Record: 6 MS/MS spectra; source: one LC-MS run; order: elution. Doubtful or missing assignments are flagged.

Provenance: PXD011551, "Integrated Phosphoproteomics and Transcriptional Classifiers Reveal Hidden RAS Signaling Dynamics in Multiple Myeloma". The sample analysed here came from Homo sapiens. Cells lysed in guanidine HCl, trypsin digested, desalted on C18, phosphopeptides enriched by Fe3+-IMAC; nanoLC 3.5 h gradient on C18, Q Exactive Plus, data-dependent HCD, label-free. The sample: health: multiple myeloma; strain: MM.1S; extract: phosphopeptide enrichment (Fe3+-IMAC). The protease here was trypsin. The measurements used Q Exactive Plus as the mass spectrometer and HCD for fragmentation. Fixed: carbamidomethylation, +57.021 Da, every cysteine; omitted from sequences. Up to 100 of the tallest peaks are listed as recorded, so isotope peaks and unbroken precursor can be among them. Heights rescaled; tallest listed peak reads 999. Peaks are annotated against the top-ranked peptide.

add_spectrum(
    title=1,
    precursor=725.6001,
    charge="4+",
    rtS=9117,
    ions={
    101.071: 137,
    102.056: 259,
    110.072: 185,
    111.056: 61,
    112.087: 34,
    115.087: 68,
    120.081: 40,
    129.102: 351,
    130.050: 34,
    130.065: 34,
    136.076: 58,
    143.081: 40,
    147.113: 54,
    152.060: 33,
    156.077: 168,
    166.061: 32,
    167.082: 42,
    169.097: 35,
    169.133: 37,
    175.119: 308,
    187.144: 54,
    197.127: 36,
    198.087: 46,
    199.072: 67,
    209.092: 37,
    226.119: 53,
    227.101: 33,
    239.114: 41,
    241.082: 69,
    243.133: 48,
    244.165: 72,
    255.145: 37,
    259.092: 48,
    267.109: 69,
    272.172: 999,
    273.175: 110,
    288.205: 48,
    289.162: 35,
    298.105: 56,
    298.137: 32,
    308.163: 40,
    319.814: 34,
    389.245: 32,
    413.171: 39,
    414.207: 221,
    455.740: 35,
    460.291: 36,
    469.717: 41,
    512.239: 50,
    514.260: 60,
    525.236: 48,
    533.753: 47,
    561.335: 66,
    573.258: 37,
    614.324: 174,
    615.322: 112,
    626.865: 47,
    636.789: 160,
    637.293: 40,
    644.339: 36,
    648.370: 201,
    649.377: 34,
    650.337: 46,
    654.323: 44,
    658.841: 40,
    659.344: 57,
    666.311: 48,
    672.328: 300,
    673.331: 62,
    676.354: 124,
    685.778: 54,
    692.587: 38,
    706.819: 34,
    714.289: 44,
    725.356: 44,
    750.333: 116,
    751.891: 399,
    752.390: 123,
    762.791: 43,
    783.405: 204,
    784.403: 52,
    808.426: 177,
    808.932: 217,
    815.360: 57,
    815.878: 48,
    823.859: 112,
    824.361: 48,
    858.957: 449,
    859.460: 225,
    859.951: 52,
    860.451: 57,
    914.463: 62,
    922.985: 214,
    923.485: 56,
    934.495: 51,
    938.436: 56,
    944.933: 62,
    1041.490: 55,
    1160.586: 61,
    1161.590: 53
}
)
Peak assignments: 175.119 (y1 +R), 288.205 (y2 +L), 389.245 (y3 +T), 460.291 (y4 +A), 561.335 (y5 +T), 648.370 (y6 +S), 934.495 (y9 +GTQ), 1160.586 (y11 +PE), 658.841 (y12^2 +R), 751.891 (y13^2 +W), 808.426 (y14^2 +L), 858.957 (y15^2 +T), 922.985 (y16^2 +Q), 514.260 (b4), 308.163 (b5^2 +T), 672.328 (b6 +G), 650.337 (y12-NH3^2), 914.463 (y16-NH3^2), 654.323 (b6-H2O), 102.056 (a1), 644.339 (a6), 101.071 (immonium Q), 112.087 (immonium R-NH3), 649.377 (y6 M+1), 659.344 (y12^2 M+1), 673.331 (b6 M+1), 752.390 (y13^2 M+1), 808.932 (y14^2 M+1), 859.460 (y15^2 M+1), 923.485 (y16^2 M+1), 1161.590 (y11 M+1)
Best hit: EREVTGS[Phospho]SQQTLWRPEGTQSTATLR via the M+1 peak (confidence 0.50) / EREVTGSS[Phospho]QQTLWRPEGTQSTATLR via the M+1 peak (confidence 0.40)
Localization is not certain.

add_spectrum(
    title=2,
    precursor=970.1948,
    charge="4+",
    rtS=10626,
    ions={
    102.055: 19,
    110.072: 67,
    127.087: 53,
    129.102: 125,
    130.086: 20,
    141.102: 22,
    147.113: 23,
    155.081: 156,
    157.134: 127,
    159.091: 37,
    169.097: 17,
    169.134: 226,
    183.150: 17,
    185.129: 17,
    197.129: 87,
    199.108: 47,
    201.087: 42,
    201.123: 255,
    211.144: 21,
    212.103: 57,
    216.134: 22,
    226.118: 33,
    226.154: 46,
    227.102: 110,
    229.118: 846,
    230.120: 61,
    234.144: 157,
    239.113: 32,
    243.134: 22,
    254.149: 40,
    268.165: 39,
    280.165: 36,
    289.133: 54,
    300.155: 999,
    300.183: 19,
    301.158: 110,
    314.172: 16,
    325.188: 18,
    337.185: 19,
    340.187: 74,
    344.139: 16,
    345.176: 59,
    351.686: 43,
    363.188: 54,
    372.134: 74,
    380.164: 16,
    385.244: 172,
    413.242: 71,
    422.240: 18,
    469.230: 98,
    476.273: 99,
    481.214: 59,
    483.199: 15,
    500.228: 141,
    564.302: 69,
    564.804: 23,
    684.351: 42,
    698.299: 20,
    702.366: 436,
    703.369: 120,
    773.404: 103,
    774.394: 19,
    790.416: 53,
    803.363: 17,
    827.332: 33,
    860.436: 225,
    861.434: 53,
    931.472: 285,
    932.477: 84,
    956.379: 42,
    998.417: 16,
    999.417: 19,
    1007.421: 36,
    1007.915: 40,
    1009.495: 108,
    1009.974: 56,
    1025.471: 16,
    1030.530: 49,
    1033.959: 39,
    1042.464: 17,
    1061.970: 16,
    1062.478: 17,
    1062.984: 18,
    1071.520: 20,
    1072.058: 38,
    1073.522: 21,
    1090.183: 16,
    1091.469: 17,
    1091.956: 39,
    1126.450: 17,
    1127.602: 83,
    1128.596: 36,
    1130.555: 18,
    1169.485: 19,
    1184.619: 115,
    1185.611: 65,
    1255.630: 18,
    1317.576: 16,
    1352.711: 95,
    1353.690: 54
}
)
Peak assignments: 147.113 (y1 +K), 234.144 (y2 +S), 363.188 (y3 +E), 476.273 (y4 +L), 702.366 (y6 +PE), 351.686 (y6^2), 773.404 (y7 +A), 860.436 (y8 +S), 931.472 (y9 +A), 1030.530 (y10 +V), 1127.602 (y11 +P), 564.302 (y11^2), 1184.619 (y12 +G), 1352.711 (y14 +PA), 229.118 (b2 +VE), 300.155 (b3 +A), 413.242 (b4 +I), 129.102 (y1-H2O), 130.086 (y1-NH3), 216.134 (y2-H2O), 345.176 (y3-H2O), 684.351 (y6-H2O), 201.123 (a2), 385.244 (a4), 127.087 (internal GP-CO), 141.102 (internal PA-CO), 155.081 (internal GP), 157.134 (internal AI-CO), 169.097 (internal PA), 169.134 (internal PV-CO), 183.150 (internal IP-CO), 185.129 (internal AI), 197.129 (internal PV), 199.108 (internal PE-CO), 201.087 (internal EA), 211.144 (internal IP), 212.103 (internal PN), 226.118 (internal PAG), 227.102 (internal PE), 239.113 (internal TH), 243.134 (internal EL), 254.149 (internal GPV), 268.165 (internal PVA), 289.133 (internal CK), 314.172 (internal EAI), 325.188 (internal IPN), 340.187 (internal PEL), 372.134 (internal PNC), 380.164 (internal HQN), 422.240 (internal PAGPV), 469.230 (internal PELE), 481.214 (internal THQN), 500.228 (internal PNCK), 102.055 (immonium E), 110.072 (immonium H), 230.120 (b2 M+1), 301.158 (b3 M+1), 564.804 (y11^2 M+1), 703.369 (y6 M+1), 861.434 (y8 M+1), 932.477 (y9 M+1), 1128.596 (y11 M+1)
Best hit: VEAIPNCKS[Phospho]EEETS[Phospho]PLVTHQNPAGPVASAPELESK via the M+2 peak (confidence 0.35) / VEAIPNCKSEEET[Phospho]S[Phospho]PLVTHQNPAGPVASAPELESK via the M+2 peak (confidence 0.20) / VEAIPNCKSEEETS[Phospho]PLVT[Phospho]HQNPAGPVASAPELESK via the M+2 peak (confidence 0.15) / VEAIPNCKS[Phospho]EEET[Phospho]SPLVTHQNPAGPVASAPELESK via the M+2 peak (confidence 0.05)
Localization is not certain.

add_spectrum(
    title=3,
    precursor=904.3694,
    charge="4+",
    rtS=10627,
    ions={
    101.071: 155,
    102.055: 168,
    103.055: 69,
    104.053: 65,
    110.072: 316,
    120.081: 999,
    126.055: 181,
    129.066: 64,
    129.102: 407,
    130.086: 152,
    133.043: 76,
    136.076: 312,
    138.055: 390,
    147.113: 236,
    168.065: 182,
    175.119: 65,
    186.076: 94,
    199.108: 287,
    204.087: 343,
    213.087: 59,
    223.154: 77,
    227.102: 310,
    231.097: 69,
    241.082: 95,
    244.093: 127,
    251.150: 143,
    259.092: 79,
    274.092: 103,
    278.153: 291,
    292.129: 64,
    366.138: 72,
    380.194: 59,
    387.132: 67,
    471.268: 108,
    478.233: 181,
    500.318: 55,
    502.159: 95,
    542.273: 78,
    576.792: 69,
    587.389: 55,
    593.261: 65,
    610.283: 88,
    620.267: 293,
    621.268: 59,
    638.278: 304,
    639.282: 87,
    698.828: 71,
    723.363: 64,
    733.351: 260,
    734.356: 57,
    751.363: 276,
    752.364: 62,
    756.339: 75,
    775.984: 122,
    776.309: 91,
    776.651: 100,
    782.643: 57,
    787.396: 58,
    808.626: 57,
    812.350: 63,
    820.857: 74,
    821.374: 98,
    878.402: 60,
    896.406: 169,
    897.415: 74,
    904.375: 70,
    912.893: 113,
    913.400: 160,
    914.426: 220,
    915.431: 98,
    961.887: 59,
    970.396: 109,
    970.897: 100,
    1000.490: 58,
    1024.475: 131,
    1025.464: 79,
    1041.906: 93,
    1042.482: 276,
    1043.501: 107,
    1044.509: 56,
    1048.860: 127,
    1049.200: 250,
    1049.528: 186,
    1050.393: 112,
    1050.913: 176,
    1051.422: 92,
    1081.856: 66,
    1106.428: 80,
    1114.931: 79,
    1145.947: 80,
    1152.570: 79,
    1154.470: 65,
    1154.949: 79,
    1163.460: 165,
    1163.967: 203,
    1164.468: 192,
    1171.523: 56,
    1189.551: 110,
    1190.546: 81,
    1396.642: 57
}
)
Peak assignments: 147.113 (y1 +K), 278.153 (y2 +M), 478.233 (y4 +AE), 593.261 (y5 +D), 1152.570 (y9), 576.792 (y9^2), 1396.642 (y11 +ED), 698.828 (y11^2), 756.339 (y12^2 +D), 820.857 (y13^2 +E), 961.887 (y15^2 +S[Phospho]D), 259.092 (b2 +EE), 638.278 (b5 +EIH), 751.363 (b6 +I), 914.426 (b7 +Y), 1042.482 (b8 +Q), 1189.551 (b9 +F), 129.102 (y1-H2O), 130.086 (y1-NH3), 812.350 (y13-NH3^2), 912.893 (y15-H3PO4^2), 970.396 (y16-H3PO4^2), 1114.931 (y18-H3PO4^2), 1163.460 (y19-H3PO4^2), 241.082 (b2-H2O), 620.267 (b5-H2O), 733.351 (b6-H2O), 896.406 (b7-H2O), 1024.475 (b8-H2O), 1025.464 (b8-NH3), 102.055 (a1), 231.097 (a2), 610.283 (a5), 723.363 (a6), 199.108 (internal PE-CO), 223.154 (internal IH-CO), 227.102 (internal PE), 244.093 (internal QD), 251.150 (internal IH), 292.129 (internal YQ), 380.194 (internal EIH), 387.132 (internal PEC), 502.159 (internal PECD), 542.273 (internal HIYQ), 101.071 (immonium Q), 104.053 (immonium M), 110.072 (immonium H), 120.081 (immonium F), 133.043 (immonium C(cam)), 136.076 (immonium Y), 621.268 (b5-H2O M+1), 639.282 (b5 M+1), 734.356 (b6-H2O M+1), 752.364 (b6 M+1), 897.415 (b7-H2O M+1), 913.400 (y15-H3PO4^2 M+1), 915.431 (b7 M+1), 970.897 (y16-H3PO4^2 M+1), 1163.967 (y19-H3PO4^2 M+1), 1164.468 (y19-H3PO4^2 M+2), 1190.546 (b9 M+1)
Best hit: EEEIHIYQFPECDS[Phospho]DEDEDFKRQDAEMK via the M+2 peak (confidence 0.99)
Mods: phosphorylation on S14; Theoretical neutral mass: 3611.4382 Da; Residues the ladder does not order: E3-H5, P10-D13, S14-D15, E18-D19, F20-Q23, A25-E26

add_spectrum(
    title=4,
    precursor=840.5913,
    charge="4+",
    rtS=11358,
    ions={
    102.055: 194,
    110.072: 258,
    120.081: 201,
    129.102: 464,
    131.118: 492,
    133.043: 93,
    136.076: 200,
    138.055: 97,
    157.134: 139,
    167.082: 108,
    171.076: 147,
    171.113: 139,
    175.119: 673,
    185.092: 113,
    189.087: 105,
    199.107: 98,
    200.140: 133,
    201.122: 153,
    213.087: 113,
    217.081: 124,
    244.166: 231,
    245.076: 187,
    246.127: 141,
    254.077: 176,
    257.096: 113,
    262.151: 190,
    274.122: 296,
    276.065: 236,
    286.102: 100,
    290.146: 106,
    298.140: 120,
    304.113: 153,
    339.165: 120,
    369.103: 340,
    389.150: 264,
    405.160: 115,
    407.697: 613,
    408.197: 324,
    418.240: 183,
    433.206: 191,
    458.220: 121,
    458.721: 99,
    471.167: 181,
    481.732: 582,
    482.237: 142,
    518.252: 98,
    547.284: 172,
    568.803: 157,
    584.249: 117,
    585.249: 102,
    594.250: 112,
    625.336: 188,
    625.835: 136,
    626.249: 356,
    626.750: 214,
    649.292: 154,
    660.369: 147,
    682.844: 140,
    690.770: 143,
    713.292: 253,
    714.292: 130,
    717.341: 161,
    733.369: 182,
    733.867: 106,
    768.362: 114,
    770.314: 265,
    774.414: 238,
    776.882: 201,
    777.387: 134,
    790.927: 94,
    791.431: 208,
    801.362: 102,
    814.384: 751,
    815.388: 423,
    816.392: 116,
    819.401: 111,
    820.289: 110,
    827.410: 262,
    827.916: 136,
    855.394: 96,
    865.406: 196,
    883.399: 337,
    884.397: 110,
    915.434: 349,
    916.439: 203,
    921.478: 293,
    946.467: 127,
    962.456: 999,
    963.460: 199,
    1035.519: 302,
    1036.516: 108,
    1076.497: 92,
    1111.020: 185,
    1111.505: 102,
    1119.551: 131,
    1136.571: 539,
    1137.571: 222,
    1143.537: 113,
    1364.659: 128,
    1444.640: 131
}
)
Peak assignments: 175.119 (y1 +R), 290.146 (y2 +D), 418.240 (y3 +K), 547.284 (y4 +E), 660.369 (y5 +L), 774.414 (y6 +N), 921.478 (y7 +F), 1035.519 (y8 +N), 1136.571 (y9 +T), 625.336 (y10^2 +I), 682.844 (y11^2 +D), 733.369 (y12^2 +T), 776.882 (y13^2 +S), 827.410 (y14^2 +T), 471.167 (b4), 584.249 (b5 +L), 713.292 (b6 +E), 770.314 (b7 +G), 883.399 (b8 +L), 1119.551 (y9-NH3), 649.292 (b6-CH4SO), 819.401 (b8-CH4SO), 286.102 (internal STD-H2O), 304.113 (internal STD), 405.160 (internal TSTD), 102.055 (immonium E), 110.072 (immonium H), 120.081 (immonium F), 585.249 (b5 M+1), 625.835 (y10^2 M+1), 714.292 (b6 M+1), 733.867 (y12^2 M+1), 777.387 (y13^2 M+1), 827.916 (y14^2 M+1), 884.397 (b8 M+1), 1036.516 (y8 M+1), 1137.571 (y9 M+1)
Best hit: M[Oxidation]ADHLEGLS[Phospho]S[Phospho]DDEETSTDITNFNLEKDR via the M+1 peak (confidence 0.95)
Mods: oxidation on M1, phosphorylation on S9 and phosphorylation on S10; Theoretical neutral mass: 3357.3269 Da; Residues the ladder does not order: M1-H4, S9-E14

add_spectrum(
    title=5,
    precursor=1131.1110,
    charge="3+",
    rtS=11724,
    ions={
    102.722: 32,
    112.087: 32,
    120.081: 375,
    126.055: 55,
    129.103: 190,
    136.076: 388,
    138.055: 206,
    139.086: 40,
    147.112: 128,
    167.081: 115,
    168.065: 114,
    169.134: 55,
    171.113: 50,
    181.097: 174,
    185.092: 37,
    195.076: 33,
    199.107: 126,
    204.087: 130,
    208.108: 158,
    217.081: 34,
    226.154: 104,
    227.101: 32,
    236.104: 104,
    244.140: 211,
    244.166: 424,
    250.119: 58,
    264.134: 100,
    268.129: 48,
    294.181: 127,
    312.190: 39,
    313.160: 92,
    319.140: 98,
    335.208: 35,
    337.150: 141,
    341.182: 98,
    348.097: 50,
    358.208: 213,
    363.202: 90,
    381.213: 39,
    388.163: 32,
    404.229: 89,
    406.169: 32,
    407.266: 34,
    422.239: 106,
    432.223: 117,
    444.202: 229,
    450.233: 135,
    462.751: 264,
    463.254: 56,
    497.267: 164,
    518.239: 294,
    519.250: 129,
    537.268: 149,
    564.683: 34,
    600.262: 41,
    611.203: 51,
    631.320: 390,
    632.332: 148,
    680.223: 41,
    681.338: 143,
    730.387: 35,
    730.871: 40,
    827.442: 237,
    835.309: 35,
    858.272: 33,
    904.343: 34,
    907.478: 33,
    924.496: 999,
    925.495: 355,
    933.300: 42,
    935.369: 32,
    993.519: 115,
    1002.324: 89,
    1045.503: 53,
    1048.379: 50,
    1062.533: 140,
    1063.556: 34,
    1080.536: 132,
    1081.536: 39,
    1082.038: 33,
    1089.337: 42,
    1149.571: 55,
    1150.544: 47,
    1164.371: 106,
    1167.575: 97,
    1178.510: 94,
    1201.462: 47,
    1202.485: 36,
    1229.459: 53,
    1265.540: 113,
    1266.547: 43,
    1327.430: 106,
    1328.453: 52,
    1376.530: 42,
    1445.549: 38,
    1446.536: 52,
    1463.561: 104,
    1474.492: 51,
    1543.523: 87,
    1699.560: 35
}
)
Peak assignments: 147.112 (y1 +K), 244.166 (y2 +P), 358.208 (y3 +N), 518.239 (y4 +C), 631.320 (y5 +L), 730.387 (y6 +V), 827.442 (y7 +P), 924.496 (y8 +P), 462.751 (y8^2), 1178.510 (y10 +S[Phospho]S), 1265.540 (y11 +S), 244.140 (b2 +RS), 933.300 (b8), 1164.371 (b11 +SSG), 1327.430 (b12 +Y), 1474.492 (b13 +F), 129.103 (y1-H2O), 226.154 (y2-H2O), 341.182 (y3-NH3), 907.478 (y8-NH3), 993.519 (y9-H2O), 497.267 (y9-H2O^2), 1080.536 (y10-H3PO4), 1167.575 (y11-H3PO4), 313.160 (b3-H3PO4), 444.202 (b4-H3PO4), 611.203 (b5-H2O), 858.272 (b7-H2O), 835.309 (b8-H3PO4), 1002.324 (b9-H2O), 1089.337 (b10-H2O), 1229.459 (b12-H3PO4), 1376.530 (b13-H3PO4), 1463.561 (b14-H3PO4), 1543.523 (b14-H2O), 167.081 (internal SP-H2O), 171.113 (internal PT-CO), 181.097 (internal PT-H2O), 185.092 (internal SP), 199.107 (internal PT), 294.181 (internal PPV), 312.190 (internal PTL), 381.213 (internal SPPV), 388.163 (internal LCN), 407.266 (internal PPVL), 681.338 (internal PPVLCN), 112.087 (immonium R-NH3), 120.081 (immonium F), 136.076 (immonium Y), 463.254 (y8^2 M+1), 925.495 (y8 M+1), 1081.536 (y10-H3PO4 M+1), 1266.547 (y11 M+1)
Best hit: RSS[Phospho]MSSCGSSGYFSSS[Phospho]PTLSS[Phospho]SPPVLCNPK (confidence 0.40) / RSS[Phospho]MSSCGSSGYFS[Phospho]SSPTLSSS[Phospho]PPVLCNPK (confidence 0.35) / RSS[Phospho]MSSCGSSGYFSS[Phospho]SPTLSS[Phospho]SPPVLCNPK (confidence 0.10) / RSS[Phospho]MSSCGSSGYFSSSPT[Phospho]LSS[Phospho]SPPVLCNPK (confidence 0.10)
Localization is not certain.

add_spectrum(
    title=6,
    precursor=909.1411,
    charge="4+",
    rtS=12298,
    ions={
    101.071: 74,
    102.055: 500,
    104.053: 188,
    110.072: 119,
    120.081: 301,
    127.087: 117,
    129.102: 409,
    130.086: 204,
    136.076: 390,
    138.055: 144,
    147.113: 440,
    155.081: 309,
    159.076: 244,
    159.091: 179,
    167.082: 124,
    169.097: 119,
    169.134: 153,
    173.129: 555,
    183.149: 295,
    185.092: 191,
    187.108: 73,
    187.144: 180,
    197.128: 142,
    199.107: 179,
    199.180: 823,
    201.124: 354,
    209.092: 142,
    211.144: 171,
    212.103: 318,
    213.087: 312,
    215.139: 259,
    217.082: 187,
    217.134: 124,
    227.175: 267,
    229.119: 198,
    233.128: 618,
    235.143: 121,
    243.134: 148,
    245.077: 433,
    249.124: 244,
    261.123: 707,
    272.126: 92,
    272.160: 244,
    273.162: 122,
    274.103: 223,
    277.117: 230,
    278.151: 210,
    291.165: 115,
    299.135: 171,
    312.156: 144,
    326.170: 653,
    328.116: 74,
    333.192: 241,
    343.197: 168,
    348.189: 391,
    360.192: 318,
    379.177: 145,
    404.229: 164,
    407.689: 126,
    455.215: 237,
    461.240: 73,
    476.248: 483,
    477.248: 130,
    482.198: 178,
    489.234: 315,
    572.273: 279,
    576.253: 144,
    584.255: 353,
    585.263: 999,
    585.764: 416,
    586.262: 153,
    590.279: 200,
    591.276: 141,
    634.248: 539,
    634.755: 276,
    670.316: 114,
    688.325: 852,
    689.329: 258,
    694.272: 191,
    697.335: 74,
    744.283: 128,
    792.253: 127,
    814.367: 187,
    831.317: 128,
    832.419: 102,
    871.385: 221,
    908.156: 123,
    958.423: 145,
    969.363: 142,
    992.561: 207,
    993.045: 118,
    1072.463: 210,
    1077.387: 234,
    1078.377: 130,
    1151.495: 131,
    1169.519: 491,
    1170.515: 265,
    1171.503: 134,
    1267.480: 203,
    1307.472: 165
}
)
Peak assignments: 147.113 (y1 +K), 291.165 (y3 +GS), 348.189 (y4 +G), 476.248 (y6 +GA), 688.325 (y8 +PD), 969.363 (y11 +GGS[Phospho]), 1267.480 (y15), 634.248 (y15^2), 227.175 (b2 +LI), 129.102 (y1-H2O), 130.086 (y1-NH3), 670.316 (y8-H2O), 379.177 (y9-H3PO4^2), 814.367 (y10-H3PO4), 407.689 (y10-H3PO4^2), 871.385 (y11-H3PO4), 958.423 (y12-H3PO4), 1072.463 (y14-H3PO4), 1169.519 (y15-H3PO4), 585.263 (y15-H3PO4^2), 199.180 (a2), 212.103 (internal PGG), 299.135 (internal PGGS), 326.170 (internal PLD), 360.192 (internal PYV), 455.215 (internal PLDE), 461.240 (internal TPYV), 489.234 (internal PYVE), 584.255 (internal PLDEE), 590.279 (internal PYVET), 744.283 (internal PLDEEC), 102.055 (immonium E), 104.053 (immonium M), 136.076 (immonium Y), 477.248 (y6 M+1), 585.764 (y15-H3PO4^2 M+1), 586.262 (y15-H3PO4^2 M+2), 634.755 (y15^2 M+1), 689.329 (y8 M+1), 1170.515 (y15-H3PO4 M+1)
Best hit: LIPLDEECSMDETPYVETLEPGGSGGS[Phospho]PDGAGGSK via the M+2 peak (confidence 0.90)
Mods: phosphorylation on S27; Theoretical neutral mass: 3630.5267 Da; Residues the ladder does not order: P3-E20, P21-S24, G25-S27, P28-D29, G30-A31, G33-S34